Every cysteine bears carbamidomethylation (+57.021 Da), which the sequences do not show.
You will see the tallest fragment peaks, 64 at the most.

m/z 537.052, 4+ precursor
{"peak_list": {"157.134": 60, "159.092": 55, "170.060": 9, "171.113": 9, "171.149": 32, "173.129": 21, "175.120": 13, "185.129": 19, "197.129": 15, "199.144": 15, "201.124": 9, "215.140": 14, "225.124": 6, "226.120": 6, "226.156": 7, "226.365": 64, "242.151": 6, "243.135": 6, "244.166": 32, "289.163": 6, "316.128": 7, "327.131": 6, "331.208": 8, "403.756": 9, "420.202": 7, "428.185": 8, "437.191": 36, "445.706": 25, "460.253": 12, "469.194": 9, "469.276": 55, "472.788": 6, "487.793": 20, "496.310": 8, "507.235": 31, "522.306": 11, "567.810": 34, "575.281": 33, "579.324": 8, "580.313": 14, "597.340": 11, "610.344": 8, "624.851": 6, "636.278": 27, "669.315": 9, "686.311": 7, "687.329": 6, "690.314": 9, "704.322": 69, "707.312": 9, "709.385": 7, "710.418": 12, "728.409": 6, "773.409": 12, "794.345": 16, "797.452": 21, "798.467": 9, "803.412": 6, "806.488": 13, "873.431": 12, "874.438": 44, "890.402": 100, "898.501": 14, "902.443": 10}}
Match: RPKPLVDPACITSIQPGAPK
Certainty: 0.90
Modifications: only the fixed ones | Monoisotopic mass: 2144.1776 Da | Share of listed intensity explained: 20% | Backbone bonds with an ion: 9 of 19 | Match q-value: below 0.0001 | Protein's organism: Homo sapiens
Fragment annotation: 469.28 -> y(5), 567.81 -> b(10) 2+, 244.17 -> y(2), 797.45 -> y(8), 487.79 -> b(9) 2+, 580.31 -> y(6)-NH3, 898.50 -> y(9), 806.49 -> b(7), 710.42 -> y(7), 597.34 -> y(6), 709.39 -> b(13)-H2O 2+, 226.16 -> y(2)-H2O
Probably co-isolated: ELEDVTESAESMNR, charge 3, m/z 537.24; its peaks: 175.12 -> y(1), 243.14 -> b(2), 289.16 -> y(2), 420.20 -> y(3), 507.24 -> y(4), 636.28 -> y(5), 707.31 -> y(6), 794.35 -> y(7)

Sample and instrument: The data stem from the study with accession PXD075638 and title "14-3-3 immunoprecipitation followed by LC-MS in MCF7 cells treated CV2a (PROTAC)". Organism: Homo sapiens. The study tests whether a molecular glue-based PROTAC (CV2a), linking a 14-3-3/ERα stabilizer to a VHL ligand, stabilizes the 14-3-3/ERα complex in cells. MCF7 cells were treated with vehicle (DMSO) or 10 µM CV2a for 6 or 24 h, and endogenous 14-3-3 was immunoprecipitated and its interactors were profiled by label-free LC-MS/MS. Sample conditions: strain: MCF7; material: cells; extract: pan-14-3-3 immunoprecipitation. The peptides come from proteins digested with trypsin. Mass spectrometer: Orbitrap Exploris 480. Fragmentation method: HCD.